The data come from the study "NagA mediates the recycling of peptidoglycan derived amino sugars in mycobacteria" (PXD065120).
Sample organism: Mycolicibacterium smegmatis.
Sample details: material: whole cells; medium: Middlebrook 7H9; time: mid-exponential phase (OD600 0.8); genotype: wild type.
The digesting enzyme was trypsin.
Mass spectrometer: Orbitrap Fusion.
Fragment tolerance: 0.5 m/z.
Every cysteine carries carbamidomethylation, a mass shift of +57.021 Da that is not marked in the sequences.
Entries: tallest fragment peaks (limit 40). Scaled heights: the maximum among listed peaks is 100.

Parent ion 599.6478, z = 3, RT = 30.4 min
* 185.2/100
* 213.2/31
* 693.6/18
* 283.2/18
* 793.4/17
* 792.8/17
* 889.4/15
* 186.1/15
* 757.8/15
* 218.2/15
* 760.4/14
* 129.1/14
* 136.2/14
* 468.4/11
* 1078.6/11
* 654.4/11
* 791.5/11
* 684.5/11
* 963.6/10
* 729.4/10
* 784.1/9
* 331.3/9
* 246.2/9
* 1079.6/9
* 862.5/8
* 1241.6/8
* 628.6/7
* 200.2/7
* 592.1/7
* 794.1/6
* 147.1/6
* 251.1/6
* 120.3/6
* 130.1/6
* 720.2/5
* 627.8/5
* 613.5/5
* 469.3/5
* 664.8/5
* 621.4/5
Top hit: VIAGAGSYDTAHSVHLAK
Estimated probability: 99%
Modified residues: none | Molecular formula: C79H125N23O25 | Bond coverage: 13 of 17 | Protein match: 4-hydroxy-tetrahydrodipicolinate synthase (dapA, I7G0H6) | Residues: 83-100 | Protein's organism: Mycolicibacterium smegmatis | Order not fixed by the main ion series: V1-I2, G4-A5, S13-H15
Annotation: 129.1 [y1-18] | 136.2 [immonium Y] | 147.1 [y1] | 185.2 [a2] | 200.2 [y2-18] | 213.2 [b2] | 218.2 [y2] | 331.3 [y3] | 468.4 [y4 or b10^2+] | 469.3 [b6] | 621.4 [y11^2+] | 654.4 [y6] | 664.8 [y12^2+] | 684.5 [y13-18^2+] | 693.6 [y13^2+] | 757.8 [y15^2+] | 784.1 [y16-18^2+] | 791.5 [y7] | 793.4 [y16^2+] | 862.5 [y8] | 963.6 [y9] | 1078.6 [y10] | 1079.6 [y10 13C] | 1241.6 [y11]